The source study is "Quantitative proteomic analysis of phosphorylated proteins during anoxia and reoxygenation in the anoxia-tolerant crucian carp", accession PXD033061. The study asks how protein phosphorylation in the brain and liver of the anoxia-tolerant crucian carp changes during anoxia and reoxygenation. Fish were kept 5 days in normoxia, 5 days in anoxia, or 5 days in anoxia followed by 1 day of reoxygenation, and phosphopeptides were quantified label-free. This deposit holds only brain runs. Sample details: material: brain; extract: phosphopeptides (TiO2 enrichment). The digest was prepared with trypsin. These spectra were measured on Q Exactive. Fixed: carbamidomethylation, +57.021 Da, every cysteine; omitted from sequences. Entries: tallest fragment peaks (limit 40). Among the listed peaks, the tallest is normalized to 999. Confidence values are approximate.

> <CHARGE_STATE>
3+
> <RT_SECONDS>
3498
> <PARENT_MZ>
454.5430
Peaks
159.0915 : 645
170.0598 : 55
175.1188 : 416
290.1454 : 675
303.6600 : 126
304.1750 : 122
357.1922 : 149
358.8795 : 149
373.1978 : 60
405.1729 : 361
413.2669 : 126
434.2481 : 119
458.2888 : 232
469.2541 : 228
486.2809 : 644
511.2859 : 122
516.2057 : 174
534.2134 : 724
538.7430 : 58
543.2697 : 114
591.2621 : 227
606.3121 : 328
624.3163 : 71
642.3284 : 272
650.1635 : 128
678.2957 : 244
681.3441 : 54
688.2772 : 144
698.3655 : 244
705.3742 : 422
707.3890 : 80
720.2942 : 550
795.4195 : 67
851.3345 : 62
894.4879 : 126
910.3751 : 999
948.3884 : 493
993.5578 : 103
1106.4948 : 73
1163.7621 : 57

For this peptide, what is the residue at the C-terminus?
Residue: arginine (R).

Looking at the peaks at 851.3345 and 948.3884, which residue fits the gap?
A gap of 97.0539 fits proline (P), residue mass 97.0528.

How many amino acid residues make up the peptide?
It contains 11 residues.

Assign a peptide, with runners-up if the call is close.
DGIKPMWEDDR
Assignment confidence: near certain, 99%

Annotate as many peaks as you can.
- 159.0915: imm W
- 175.1188: y1
- 290.1454: y2
- 357.1922: int(KPM)
- 405.1729: y3
- 511.2859: b5
- 516.2057: y4-H2O
- 534.2134: y4
- 538.7430: y8²⁺
- 624.3163: b6-H2O
- 642.3284: b6
- 720.2942: y5
- 851.3345: y6
- 948.3884: y7

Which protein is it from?
Eukaryotic translation initiation factor 4E-like isoform X1 (LOC113112938, A0A6P6QMT2, Carassius auratus), residues 109 to 119; it is shared, with other genes numbering 1.

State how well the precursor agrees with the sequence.
The computed m/z is 454.5433; the error is therefore -0.7 ppm.

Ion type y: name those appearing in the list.
y1, y2, y3, y4, y5, y6, y7 and y8.

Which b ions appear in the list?
b5 and b6.